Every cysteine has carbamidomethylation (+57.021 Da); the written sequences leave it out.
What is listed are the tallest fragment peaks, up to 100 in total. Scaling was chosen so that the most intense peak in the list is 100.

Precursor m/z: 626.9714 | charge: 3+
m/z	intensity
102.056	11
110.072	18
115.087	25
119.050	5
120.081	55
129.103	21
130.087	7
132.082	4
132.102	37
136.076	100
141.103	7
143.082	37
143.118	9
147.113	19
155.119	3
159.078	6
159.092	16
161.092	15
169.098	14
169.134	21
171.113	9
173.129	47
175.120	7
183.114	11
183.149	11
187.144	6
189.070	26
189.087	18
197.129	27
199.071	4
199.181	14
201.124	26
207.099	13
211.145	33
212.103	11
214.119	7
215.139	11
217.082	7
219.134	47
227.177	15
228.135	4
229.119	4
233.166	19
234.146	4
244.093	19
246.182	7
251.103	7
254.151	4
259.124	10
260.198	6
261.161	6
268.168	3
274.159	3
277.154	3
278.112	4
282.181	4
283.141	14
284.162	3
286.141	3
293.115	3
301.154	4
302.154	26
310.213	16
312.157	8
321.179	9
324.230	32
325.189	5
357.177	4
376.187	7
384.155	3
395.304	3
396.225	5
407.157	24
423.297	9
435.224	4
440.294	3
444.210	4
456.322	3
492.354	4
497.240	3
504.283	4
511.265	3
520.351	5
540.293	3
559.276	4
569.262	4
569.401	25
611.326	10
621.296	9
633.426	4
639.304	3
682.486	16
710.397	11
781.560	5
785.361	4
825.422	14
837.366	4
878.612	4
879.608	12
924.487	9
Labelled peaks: y1 at 147.113 | y2 at 234.146 | y3 at 321.179 | y3^2 at 161.092 | y4 at 435.224 | y5 at 621.296 | y7 at 837.366 | b2 at 227.177 | y1-18 at 129.103 | y1-17 at 130.087 | y5-18^2 at 302.154 | a2 at 199.181 | internal FID at 376.187 | imm(E) at 102.056 | imm(F) at 120.081 | imm(Y) at 136.076 | imm(W) at 159.092
Best match: LLFIDYNYSEWNSSK
How sure: secure
Modifications: none | Monoisotopic mass: 1877.8836 Da | Error: +4.7 ppm | Cleavages seen: 7 of 14 | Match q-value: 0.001 | Residues the ladder does not order: F3-Y8, S9-E10
Apparently also in the isolation window: MGIAPVLPLIVK (2+, m/z 625.90): b2 at 189.070 | y2 at 246.182 | y5 at 569.401 | y6 at 682.486 | y7 at 781.560 | y8 at 878.612

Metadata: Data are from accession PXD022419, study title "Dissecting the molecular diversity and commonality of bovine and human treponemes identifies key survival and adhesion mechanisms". The sample: material: cell pellet. Enzyme: trypsin. Measurements were performed with Q Exactive as the instrument.